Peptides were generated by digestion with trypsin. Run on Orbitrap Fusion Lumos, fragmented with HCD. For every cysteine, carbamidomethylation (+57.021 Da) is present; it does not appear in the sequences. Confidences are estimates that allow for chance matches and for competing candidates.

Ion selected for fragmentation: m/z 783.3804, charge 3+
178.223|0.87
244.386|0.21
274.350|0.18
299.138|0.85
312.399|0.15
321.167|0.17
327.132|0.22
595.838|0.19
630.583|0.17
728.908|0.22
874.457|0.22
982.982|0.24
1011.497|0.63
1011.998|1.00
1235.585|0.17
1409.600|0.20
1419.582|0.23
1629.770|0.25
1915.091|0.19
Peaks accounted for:
  874.457 y15(2+)
  982.982 y17(2+)
  1011.497 y18(2+)
  327.132 b2
  299.138 a2
  1011.998 y18(2+) M+1
Ranking:
- YYGGCEYVDVVEQLAIDRAK (low, 60%)
Precursor neutral mass: 2347.119 Da